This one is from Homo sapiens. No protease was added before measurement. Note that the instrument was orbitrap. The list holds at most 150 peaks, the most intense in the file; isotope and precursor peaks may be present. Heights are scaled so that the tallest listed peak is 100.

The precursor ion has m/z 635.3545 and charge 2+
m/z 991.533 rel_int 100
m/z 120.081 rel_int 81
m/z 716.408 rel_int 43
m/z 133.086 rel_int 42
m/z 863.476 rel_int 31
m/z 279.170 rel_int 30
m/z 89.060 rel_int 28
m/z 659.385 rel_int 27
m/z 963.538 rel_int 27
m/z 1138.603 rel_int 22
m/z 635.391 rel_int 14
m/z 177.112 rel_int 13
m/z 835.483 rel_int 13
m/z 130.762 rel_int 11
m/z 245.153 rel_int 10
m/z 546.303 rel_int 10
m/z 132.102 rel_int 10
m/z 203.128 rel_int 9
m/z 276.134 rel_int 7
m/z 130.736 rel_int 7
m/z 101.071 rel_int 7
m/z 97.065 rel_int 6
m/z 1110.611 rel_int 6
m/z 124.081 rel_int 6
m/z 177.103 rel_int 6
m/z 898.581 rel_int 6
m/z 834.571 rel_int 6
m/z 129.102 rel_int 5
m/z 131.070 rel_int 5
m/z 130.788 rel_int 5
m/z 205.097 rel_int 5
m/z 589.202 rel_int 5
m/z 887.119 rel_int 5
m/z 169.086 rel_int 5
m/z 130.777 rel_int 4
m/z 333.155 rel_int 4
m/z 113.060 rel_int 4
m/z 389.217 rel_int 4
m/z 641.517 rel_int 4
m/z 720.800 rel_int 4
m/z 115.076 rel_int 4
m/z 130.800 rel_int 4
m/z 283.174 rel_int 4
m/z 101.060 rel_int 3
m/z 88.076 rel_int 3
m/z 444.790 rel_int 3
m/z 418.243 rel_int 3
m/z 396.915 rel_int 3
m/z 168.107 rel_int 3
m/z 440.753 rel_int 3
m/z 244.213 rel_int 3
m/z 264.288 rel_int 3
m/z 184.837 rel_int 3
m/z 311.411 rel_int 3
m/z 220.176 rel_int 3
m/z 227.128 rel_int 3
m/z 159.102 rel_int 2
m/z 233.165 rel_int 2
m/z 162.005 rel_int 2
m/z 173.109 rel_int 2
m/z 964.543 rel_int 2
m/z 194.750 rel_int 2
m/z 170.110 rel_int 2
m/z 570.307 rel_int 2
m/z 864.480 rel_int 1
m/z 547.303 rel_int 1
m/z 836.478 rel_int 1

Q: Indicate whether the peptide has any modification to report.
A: No reportable modification.

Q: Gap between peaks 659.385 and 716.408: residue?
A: A residue mass of 57.021, that of glycine (G), matches the observed gap of 57.023.

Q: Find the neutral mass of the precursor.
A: 1268.694 Da, from (m/z − 1.00728) × 2.

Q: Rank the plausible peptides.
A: REFLLGFQFI - firm, 99%

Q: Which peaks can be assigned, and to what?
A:
immonium Q	101.071
immonium F	120.081
y1	132.102
internal GF-CO	177.103
internal GF	205.097
internal FQ	276.134
y2	279.170
internal GFQ	333.155
y3-H2O	389.217
b4	546.303
b4 isotope	547.303
b5	659.385
b6	716.408
a7	835.483
b7	863.476
b7 isotope	864.480
a8	963.538
a8 isotope	964.543
b8	991.533
a9	1110.611
b9	1138.603

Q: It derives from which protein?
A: Eukaryotic translation initiation factor 4 gamma 1 (EIF4G1, Q04637), residues 614 to 623.

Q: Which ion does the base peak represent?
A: The ion b8 accounts for m/z 991.533: the first 8 residues (REFLLGFQ), charge 1+.

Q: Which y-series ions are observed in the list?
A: y1 and y2.